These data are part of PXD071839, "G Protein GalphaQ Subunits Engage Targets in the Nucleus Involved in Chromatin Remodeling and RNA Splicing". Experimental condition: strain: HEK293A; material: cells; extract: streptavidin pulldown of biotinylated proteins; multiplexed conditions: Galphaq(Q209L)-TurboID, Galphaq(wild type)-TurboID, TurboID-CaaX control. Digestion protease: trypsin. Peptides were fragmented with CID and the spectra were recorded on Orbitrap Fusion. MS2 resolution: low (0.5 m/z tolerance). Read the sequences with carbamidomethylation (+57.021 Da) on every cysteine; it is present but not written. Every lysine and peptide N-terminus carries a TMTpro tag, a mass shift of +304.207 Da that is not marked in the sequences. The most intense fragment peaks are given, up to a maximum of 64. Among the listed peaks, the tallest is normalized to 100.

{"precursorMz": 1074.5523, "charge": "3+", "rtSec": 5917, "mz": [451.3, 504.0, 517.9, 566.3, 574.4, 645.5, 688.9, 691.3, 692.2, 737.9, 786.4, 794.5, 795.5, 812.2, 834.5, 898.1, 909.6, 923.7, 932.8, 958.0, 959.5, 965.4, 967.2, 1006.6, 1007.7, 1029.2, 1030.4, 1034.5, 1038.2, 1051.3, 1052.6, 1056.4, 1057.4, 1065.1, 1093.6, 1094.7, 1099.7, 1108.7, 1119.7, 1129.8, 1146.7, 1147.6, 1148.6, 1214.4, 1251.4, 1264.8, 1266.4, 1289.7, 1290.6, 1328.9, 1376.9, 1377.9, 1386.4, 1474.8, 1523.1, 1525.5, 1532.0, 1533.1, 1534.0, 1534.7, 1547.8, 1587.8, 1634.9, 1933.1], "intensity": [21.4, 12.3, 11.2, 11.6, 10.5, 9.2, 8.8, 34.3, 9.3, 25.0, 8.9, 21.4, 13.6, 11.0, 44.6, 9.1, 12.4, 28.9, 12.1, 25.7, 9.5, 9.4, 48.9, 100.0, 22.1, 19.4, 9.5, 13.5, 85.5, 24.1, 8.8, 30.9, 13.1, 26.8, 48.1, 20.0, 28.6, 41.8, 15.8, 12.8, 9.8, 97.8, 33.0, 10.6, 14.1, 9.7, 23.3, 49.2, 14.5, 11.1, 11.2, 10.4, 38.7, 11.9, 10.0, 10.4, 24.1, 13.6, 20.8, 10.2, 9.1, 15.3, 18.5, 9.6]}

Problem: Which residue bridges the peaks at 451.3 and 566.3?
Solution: That is a gap of 115.0, so it matches aspartate (D) (residue mass 115.0).

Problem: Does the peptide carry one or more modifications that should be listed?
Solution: No, nothing to report.

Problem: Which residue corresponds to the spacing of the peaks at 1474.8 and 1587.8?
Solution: That is a gap of 113.0, so it matches leucine or isoleucine (L/I) (residue mass 113.1).

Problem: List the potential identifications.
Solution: RDDGQASIPTEISGNSPVSPNTQDK
Probability: 0.99

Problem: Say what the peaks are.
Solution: 451.3: y1 | 566.3: y2 | 795.5: y4 | 909.6: y5 | 1006.6: y6 | 504.0: y6^2 | 1093.6: y7 | 1289.7: y9 | 645.5: y9^2 | 1376.9: y10 | 688.9: y10^2 | 1547.8: y12 | 1634.9: y13 | 1038.2: y17^2 | 1266.4: y22^2 | 691.3: b3 | 1034.5: b7 | 517.9: b7^2 | 1147.6: b8 | 574.4: b8^2 | 1474.8: b11 | 737.9: b11^2 | 1587.8: b12 | 794.5: b12^2 | 923.7: b15^2 | 1933.1: b16 | 967.2: b16^2 | 1065.1: b18^2 | 1108.7: b19^2 | 1214.4: b21^2 | 1264.8: b22^2 | 1328.9: b23^2 | 1386.4: b24^2 | 1029.2: y17-H2O^2 | 958.0: b16-H2O^2 | 1099.7: b19-H2O^2 | 1119.7: a8 | 692.2: b3 iso1 | 1007.7: y6 iso1 | 1148.6: b8 iso1 | 1290.6: y9 iso1 | 1377.9: y10 iso1

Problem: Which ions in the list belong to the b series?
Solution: b3, b7, b8, b11, b12, b15, b16, b18, b19, b21, b22, b23 and b24.